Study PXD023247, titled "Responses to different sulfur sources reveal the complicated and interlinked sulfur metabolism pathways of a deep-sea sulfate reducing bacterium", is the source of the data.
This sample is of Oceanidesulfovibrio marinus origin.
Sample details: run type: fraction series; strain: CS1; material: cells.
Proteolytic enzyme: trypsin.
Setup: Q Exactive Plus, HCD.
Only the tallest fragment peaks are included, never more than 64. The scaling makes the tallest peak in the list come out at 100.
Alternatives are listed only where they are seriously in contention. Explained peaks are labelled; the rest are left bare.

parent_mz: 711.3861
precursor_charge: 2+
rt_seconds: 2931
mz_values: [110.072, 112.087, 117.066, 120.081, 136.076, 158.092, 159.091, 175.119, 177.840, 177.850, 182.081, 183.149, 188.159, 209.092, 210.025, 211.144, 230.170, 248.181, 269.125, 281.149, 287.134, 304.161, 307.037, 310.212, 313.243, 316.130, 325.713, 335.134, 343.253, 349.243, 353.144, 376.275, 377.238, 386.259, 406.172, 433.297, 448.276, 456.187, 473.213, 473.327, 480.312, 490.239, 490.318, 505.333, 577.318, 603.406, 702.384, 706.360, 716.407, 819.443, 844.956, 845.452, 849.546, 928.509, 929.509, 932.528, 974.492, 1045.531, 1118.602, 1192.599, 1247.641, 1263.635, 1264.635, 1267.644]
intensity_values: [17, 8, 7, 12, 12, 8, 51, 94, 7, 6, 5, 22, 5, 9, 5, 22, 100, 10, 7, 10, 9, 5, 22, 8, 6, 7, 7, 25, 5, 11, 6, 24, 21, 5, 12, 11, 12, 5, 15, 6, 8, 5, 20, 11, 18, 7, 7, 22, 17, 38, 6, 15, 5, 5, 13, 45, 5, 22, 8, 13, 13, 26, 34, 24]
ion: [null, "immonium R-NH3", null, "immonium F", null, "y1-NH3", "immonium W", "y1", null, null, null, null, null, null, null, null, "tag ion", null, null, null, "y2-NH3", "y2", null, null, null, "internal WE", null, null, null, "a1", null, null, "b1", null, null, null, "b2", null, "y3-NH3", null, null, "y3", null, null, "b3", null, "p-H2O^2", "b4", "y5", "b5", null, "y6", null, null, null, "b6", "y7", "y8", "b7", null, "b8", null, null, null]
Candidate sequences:
1. [+229.1629]-FAEELLWER, 99%
Calculated mass: 1420.7554 Da; Observed mass: 1420.758 Da; Residues whose order the peaks leave open: none